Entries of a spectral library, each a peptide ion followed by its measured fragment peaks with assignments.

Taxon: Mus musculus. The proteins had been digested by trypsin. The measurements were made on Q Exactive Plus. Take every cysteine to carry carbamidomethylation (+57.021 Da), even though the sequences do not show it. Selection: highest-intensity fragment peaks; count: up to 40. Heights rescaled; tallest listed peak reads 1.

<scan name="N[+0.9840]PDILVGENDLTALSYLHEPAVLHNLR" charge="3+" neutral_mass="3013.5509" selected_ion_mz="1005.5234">
<mzs>213.087 227.175 288.203 310.100 326.170 328.113 333.188 342.200 402.242 413.203 439.253 441.198 441.260 526.284 539.302 554.282 646.316 652.389 653.346 883.395 915.496 919.547 1048.591 1074.558 1089.087 1181.594 1182.126 1185.653 1231.146 1231.636 1287.689 1298.734 1443.675 1461.801 1462.776 1548.835 1655.811 1661.904 1662.879 1732.935</mzs>
<intensities>0.28 0.03 0.04 0.04 0.18 1.00 0.03 0.03 0.04 0.26 0.04 0.55 0.04 0.08 0.08 0.39 0.04 0.12 0.19 0.03 0.04 0.49 0.21 0.04 0.03 0.18 0.21 0.32 0.05 0.15 0.09 0.15 0.08 0.09 0.04 0.21 0.04 0.07 0.04 0.08</intensities>
<annotation>"b(2)" "int(IL)" "y(2)" "b(3)-18" "int(PDI)" "b(3)" "" "int(DIL)" "y(3)" "a(4)" "int(PDIL)" "b(4)" "" "a(5)" "y(4)" "b(5)" "" "y(5)" "b(6)" "" "" "y(8)" "y(9)" "" "" "" "" "y(10)" "y(22)(2+)" "" "y(23)(2+)" "y(11)" "" "y(12)" "" "y(13)" "" "y(14)" "" "y(15)"</annotation>
</scan>
Reliability: 98%